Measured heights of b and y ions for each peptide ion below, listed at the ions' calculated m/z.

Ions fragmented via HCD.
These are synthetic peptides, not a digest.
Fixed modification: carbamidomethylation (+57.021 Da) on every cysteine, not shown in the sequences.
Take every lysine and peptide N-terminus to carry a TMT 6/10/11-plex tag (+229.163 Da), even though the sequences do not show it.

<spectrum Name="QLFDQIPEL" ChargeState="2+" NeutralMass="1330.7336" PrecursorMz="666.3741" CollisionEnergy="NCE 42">
<peakList>
  <Peak mz="132.102" relInt="2" assignment="y1"/>
  <Peak mz="261.145" relInt="8" assignment="y2"/>
  <Peak mz="358.197" relInt="25" assignment="y3"/>
  <Peak mz="358.229" relInt="35" assignment="b1"/>
  <Peak mz="471.313" relInt="42" assignment="b2"/>
  <Peak mz="618.381" relInt="22" assignment="b3"/>
  <Peak mz="733.408" relInt="100" assignment="b4"/>
  <Peak mz="861.467" relInt="56" assignment="b5"/>
  <Peak mz="974.551" relInt="5" assignment="b6"/>
</peakList>
</spectrum>

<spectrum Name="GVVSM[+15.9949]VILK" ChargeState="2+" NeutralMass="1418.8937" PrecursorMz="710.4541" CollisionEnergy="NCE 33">
<peakList>
  <Peak mz="287.192" relInt="23" assignment="b1"/>
  <Peak mz="376.276" relInt="100" assignment="y1"/>
  <Peak mz="386.260" relInt="81" assignment="b2"/>
  <Peak mz="485.328" relInt="75" assignment="b3"/>
  <Peak mz="489.360" relInt="69" assignment="y2"/>
  <Peak mz="572.361" relInt="28" assignment="b4"/>
  <Peak mz="602.444" relInt="49" assignment="y3"/>
  <Peak mz="719.396" relInt="27" assignment="b5"/>
  <Peak mz="818.464" relInt="25" assignment="b6"/>
  <Peak mz="848.548" relInt="9" assignment="y5"/>
  <Peak mz="931.548" relInt="24" assignment="b7"/>
  <Peak mz="935.580" relInt="28" assignment="y6"/>
  <Peak mz="1034.648" relInt="22" assignment="y7"/>
  <Peak mz="1044.632" relInt="23" assignment="b8"/>
</peakList>
</spectrum>

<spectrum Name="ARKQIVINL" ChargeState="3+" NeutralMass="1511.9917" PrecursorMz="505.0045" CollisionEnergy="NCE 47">
<peakList>
  <Peak mz="132.102" relInt="24" assignment="y1"/>
  <Peak mz="229.158" relInt="7" assignment="b2²⁺"/>
  <Peak mz="246.145" relInt="13" assignment="y2"/>
  <Peak mz="301.207" relInt="11" assignment="b1"/>
  <Peak mz="407.787" relInt="71" assignment="b3²⁺"/>
  <Peak mz="457.308" relInt="22" assignment="b2"/>
  <Peak mz="471.816" relInt="93" assignment="b4²⁺"/>
  <Peak mz="528.358" relInt="100" assignment="b5²⁺"/>
  <Peak mz="528.853" relInt="56" assignment="y7²⁺"/>
  <Peak mz="577.892" relInt="51" assignment="b6²⁺"/>
  <Peak mz="634.434" relInt="7" assignment="b7²⁺"/>
  <Peak mz="691.456" relInt="4" assignment="b8²⁺"/>
  <Peak mz="942.625" relInt="2" assignment="b4"/>
</peakList>
</spectrum>

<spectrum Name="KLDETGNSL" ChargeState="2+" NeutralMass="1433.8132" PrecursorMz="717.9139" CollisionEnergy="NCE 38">
<peakList>
  <Peak mz="132.102" relInt="7" assignment="y1"/>
  <Peak mz="219.134" relInt="22" assignment="y2"/>
  <Peak mz="333.177" relInt="2" assignment="y3"/>
  <Peak mz="472.794" relInt="42" assignment="b4²⁺"/>
  <Peak mz="523.318" relInt="29" assignment="b5²⁺"/>
  <Peak mz="551.829" relInt="42" assignment="b6²⁺"/>
  <Peak mz="587.428" relInt="12" assignment="b1"/>
  <Peak mz="608.851" relInt="100" assignment="b7²⁺"/>
  <Peak mz="652.367" relInt="39" assignment="b8²⁺"/>
  <Peak mz="700.512" relInt="2" assignment="b2"/>
  <Peak mz="815.539" relInt="12" assignment="b3"/>
  <Peak mz="944.582" relInt="5" assignment="b4"/>
  <Peak mz="1045.629" relInt="3" assignment="b5"/>
  <Peak mz="1102.651" relInt="5" assignment="b6"/>
  <Peak mz="1216.694" relInt="5" assignment="b7"/>
</peakList>
</spectrum>

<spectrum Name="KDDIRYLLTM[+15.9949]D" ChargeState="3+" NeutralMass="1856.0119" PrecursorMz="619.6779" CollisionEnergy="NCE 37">
<peakList>
  <Peak mz="134.045" relInt="11" assignment="y1"/>
  <Peak mz="281.080" relInt="19" assignment="y2"/>
  <Peak mz="294.218" relInt="6" assignment="b1²⁺"/>
  <Peak mz="351.731" relInt="69" assignment="b2²⁺"/>
  <Peak mz="382.128" relInt="7" assignment="y3"/>
  <Peak mz="409.245" relInt="100" assignment="b3²⁺"/>
  <Peak mz="465.787" relInt="7" assignment="b4²⁺"/>
  <Peak mz="543.837" relInt="12" assignment="b5²⁺"/>
  <Peak mz="587.428" relInt="2" assignment="b1"/>
  <Peak mz="625.369" relInt="13" assignment="b6²⁺"/>
  <Peak mz="681.911" relInt="26" assignment="b7²⁺"/>
  <Peak mz="702.455" relInt="6" assignment="b2"/>
  <Peak mz="738.453" relInt="23" assignment="b8²⁺"/>
  <Peak mz="788.977" relInt="17" assignment="b9²⁺"/>
  <Peak mz="817.482" relInt="22" assignment="b3"/>
  <Peak mz="1040.544" relInt="5" assignment="y8"/>
  <Peak mz="1155.571" relInt="2" assignment="y9"/>
</peakList>
</spectrum>

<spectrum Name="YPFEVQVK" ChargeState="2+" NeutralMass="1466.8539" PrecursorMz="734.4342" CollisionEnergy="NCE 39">
<peakList>
  <Peak mz="376.276" relInt="54" assignment="y1"/>
  <Peak mz="393.234" relInt="100" assignment="b1"/>
  <Peak mz="475.344" relInt="30" assignment="y2"/>
  <Peak mz="490.286" relInt="6" assignment="b2"/>
  <Peak mz="538.321" relInt="3" assignment="y7²⁺"/>
  <Peak mz="603.403" relInt="27" assignment="y3"/>
  <Peak mz="637.355" relInt="5" assignment="b3"/>
  <Peak mz="702.471" relInt="18" assignment="y4"/>
  <Peak mz="766.397" relInt="18" assignment="b4"/>
  <Peak mz="831.514" relInt="9" assignment="y5"/>
  <Peak mz="865.466" relInt="8" assignment="b5"/>
  <Peak mz="978.582" relInt="5" assignment="y6"/>
  <Peak mz="993.524" relInt="10" assignment="b6"/>
  <Peak mz="1075.635" relInt="42" assignment="y7"/>
  <Peak mz="1092.593" relInt="4" assignment="b7"/>
</peakList>
</spectrum>

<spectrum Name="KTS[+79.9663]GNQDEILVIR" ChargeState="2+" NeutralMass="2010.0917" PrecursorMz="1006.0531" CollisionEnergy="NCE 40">
<peakList>
  <Peak mz="175.119" relInt="95" assignment="y1"/>
  <Peak mz="288.203" relInt="21" assignment="y2"/>
  <Peak mz="387.271" relInt="15" assignment="y3"/>
  <Peak mz="500.355" relInt="18" assignment="y4"/>
  <Peak mz="587.428" relInt="69" assignment="b1"/>
  <Peak mz="613.440" relInt="41" assignment="y5"/>
  <Peak mz="635.316" relInt="8" assignment="b7²⁺"/>
  <Peak mz="688.476" relInt="10" assignment="b2"/>
  <Peak mz="699.837" relInt="11" assignment="b8²⁺"/>
  <Peak mz="742.482" relInt="100" assignment="y6"/>
  <Peak mz="756.379" relInt="6" assignment="b9²⁺"/>
  <Peak mz="857.509" relInt="11" assignment="y7"/>
  <Peak mz="985.568" relInt="5" assignment="y8"/>
  <Peak mz="1099.611" relInt="4" assignment="y9"/>
  <Peak mz="1156.632" relInt="18" assignment="y10"/>
</peakList>
</spectrum>

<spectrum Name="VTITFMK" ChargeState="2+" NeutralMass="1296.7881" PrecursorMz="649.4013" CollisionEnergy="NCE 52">
<peakList>
  <Peak mz="329.239" relInt="100" assignment="b1"/>
  <Peak mz="376.276" relInt="33" assignment="y1"/>
  <Peak mz="430.286" relInt="77" assignment="b2"/>
  <Peak mz="507.316" relInt="15" assignment="y2"/>
  <Peak mz="543.370" relInt="17" assignment="b3"/>
  <Peak mz="644.418" relInt="11" assignment="b4"/>
  <Peak mz="654.385" relInt="6" assignment="y3"/>
  <Peak mz="755.432" relInt="5" assignment="y4"/>
  <Peak mz="791.486" relInt="1" assignment="b5"/>
</peakList>
</spectrum>

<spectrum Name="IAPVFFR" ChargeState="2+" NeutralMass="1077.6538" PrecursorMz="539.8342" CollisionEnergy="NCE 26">
<peakList>
  <Peak mz="175.119" relInt="100" assignment="y1"/>
  <Peak mz="322.187" relInt="5" assignment="y2"/>
  <Peak mz="343.254" relInt="51" assignment="b1"/>
  <Peak mz="414.291" relInt="50" assignment="b2"/>
  <Peak mz="610.413" relInt="41" assignment="b4"/>
  <Peak mz="665.377" relInt="37" assignment="y5"/>
  <Peak mz="736.414" relInt="64" assignment="y6"/>
  <Peak mz="757.481" relInt="69" assignment="b5"/>
  <Peak mz="904.549" relInt="57" assignment="b6"/>
</peakList>
</spectrum>

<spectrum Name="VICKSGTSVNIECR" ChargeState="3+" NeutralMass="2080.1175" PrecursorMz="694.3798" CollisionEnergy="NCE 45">
<peakList>
  <Peak mz="175.119" relInt="90" assignment="y1"/>
  <Peak mz="329.239" relInt="97" assignment="b1"/>
  <Peak mz="335.150" relInt="100" assignment="y2"/>
  <Peak mz="442.323" relInt="37" assignment="b2"/>
  <Peak mz="464.192" relInt="10" assignment="y3"/>
  <Peak mz="480.309" relInt="16" assignment="b4²⁺"/>
  <Peak mz="523.825" relInt="9" assignment="b5²⁺"/>
  <Peak mz="552.336" relInt="12" assignment="b6²⁺"/>
  <Peak mz="577.276" relInt="6" assignment="y4"/>
  <Peak mz="602.353" relInt="18" assignment="b3"/>
  <Peak mz="602.860" relInt="22" assignment="b7²⁺"/>
  <Peak mz="646.376" relInt="52" assignment="b8²⁺"/>
  <Peak mz="691.319" relInt="16" assignment="y5"/>
  <Peak mz="695.910" relInt="10" assignment="b9²⁺"/>
  <Peak mz="752.932" relInt="31" assignment="b10²⁺"/>
  <Peak mz="790.388" relInt="7" assignment="y6"/>
  <Peak mz="820.408" relInt="8" assignment="y12²⁺"/>
  <Peak mz="876.950" relInt="4" assignment="y13²⁺"/>
  <Peak mz="877.420" relInt="20" assignment="y7"/>
  <Peak mz="978.467" relInt="7" assignment="y8"/>
  <Peak mz="1035.489" relInt="21" assignment="y9"/>
  <Peak mz="1122.521" relInt="26" assignment="y10"/>
</peakList>
</spectrum>